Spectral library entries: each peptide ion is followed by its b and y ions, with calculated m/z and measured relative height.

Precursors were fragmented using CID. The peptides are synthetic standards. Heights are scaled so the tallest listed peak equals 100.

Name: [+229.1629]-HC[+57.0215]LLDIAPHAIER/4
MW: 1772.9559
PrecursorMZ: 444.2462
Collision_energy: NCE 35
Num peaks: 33
175.119 4 y1
184.118 1 b1(2+)
209.126 1 y3(2+)
264.134 49 b2(2+)
265.149 2 y7(3+)
304.162 2 y2
313.174 17 y5(2+)
320.676 60 b3(2+)
361.701 58 y6(2+)
367.229 26 b1
377.218 21 b4(2+)
378.880 3 y10(3+)
397.219 23 y7(2+)
416.575 7 y11(3+)
417.246 15 y3
429.567 29 b9(3+)
434.731 94 b5(2+)
453.761 37 y8(2+)
469.919 22 y12(3+)
488.283 28 y4
491.273 25 b6(2+)
511.275 92 y9(2+)
527.260 46 b2
533.955 5 b12(3+)
567.817 100 y10(2+)
575.318 4 b8(2+)
624.359 10 y11(2+)
625.342 8 y5
640.344 19 b3
704.374 2 y12(2+)
722.394 32 y6
793.432 7 y7
868.455 2 b5

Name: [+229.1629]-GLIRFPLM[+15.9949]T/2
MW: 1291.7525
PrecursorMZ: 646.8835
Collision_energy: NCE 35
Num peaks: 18
267.101 9 y2
287.192 9 b1
335.234 16 b4(2+)
400.276 38 b2
408.768 12 b5(2+)
447.249 2 y7(2+)
457.295 12 b6(2+)
477.238 21 y4
503.791 5 y8(2+)
513.360 34 b3
587.354 100 b8(2+)
624.306 62 y5
669.461 19 b4
780.407 10 y6
816.529 16 b5
893.491 16 y7
1006.575 7 y8
1026.666 12 b7

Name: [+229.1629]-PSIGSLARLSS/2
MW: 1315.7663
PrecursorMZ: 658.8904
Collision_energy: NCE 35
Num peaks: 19
323.698 3 y6(2+)
327.223 1 b1
414.255 41 b2
462.267 5 y4
506.311 82 b8(2+)
527.339 48 b3
533.304 8 y5
562.853 20 b9(2+)
584.361 22 b4
606.369 100 b10(2+)
646.388 7 y6
671.393 17 b5
733.420 11 y7
784.477 30 b6
790.442 85 y8
855.514 26 b7
903.526 22 y9
990.558 14 y10
1124.699 2 b9